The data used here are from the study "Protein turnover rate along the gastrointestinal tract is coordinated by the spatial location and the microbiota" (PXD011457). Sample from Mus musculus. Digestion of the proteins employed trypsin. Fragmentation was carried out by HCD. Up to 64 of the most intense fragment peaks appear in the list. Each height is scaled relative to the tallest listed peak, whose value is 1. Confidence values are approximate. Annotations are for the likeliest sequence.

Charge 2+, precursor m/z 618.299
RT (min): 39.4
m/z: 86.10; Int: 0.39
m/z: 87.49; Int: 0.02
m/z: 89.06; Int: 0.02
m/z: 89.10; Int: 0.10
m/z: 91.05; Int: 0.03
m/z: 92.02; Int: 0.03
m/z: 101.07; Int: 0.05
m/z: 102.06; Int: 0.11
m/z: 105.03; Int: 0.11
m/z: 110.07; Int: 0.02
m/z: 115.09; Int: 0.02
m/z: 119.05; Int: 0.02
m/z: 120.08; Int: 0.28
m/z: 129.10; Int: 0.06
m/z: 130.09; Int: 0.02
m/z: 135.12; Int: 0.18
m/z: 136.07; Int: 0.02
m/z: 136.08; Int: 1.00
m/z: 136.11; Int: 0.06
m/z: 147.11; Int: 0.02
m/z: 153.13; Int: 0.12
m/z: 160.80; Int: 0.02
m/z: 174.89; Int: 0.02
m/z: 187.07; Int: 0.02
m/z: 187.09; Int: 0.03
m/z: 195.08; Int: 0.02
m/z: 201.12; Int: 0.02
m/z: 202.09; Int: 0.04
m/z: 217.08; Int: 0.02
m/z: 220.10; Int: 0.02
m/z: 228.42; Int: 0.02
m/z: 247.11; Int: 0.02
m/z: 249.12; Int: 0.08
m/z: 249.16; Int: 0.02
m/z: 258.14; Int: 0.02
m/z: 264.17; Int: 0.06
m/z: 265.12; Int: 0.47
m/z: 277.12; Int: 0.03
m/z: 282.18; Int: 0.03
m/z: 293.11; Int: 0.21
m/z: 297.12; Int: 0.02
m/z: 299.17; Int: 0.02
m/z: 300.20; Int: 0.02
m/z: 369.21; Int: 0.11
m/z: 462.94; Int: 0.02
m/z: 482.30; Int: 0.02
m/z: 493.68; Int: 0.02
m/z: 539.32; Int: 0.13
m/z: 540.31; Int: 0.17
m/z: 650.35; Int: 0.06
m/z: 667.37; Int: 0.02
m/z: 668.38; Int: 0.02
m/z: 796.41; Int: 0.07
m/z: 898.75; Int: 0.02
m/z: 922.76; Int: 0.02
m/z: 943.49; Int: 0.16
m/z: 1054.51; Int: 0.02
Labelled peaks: 86.10 is Imm-L/I | 101.07 is Imm-Q | 102.06 is Imm-E | 120.08 is Imm-F | 135.12 is y1-H2O | 136.08 is Imm-Y | 136.11 is y1-NH3 | 153.13 is y1 | 201.12 is int LS | 217.08 is int SE | 249.12 is int EF-CO | 258.14 is int GLS | 264.17 is y2-H2O | 265.12 is a2 | 277.12 is int EF | 282.18 is y2 | 293.11 is b2 | 369.21 is y3 | 482.30 is y4 | 539.32 is y5 | 650.35 is y6-NH3 | 667.37 is y6 | 796.41 is y7 | 943.49 is y8 | 1054.51 is y9-H2O
Top hit: YEFEQGLSEK[Label:13C(6)] (confident)
Formula: C49[13C]6H80N12O20 | Bond coverage: 8 of 9 | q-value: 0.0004 | Protein match: MICOS complex subunit Mic60 (Immt, Q8CAQ8) | Organism: Mus musculus | Measured neutral mass: 1234.583 Da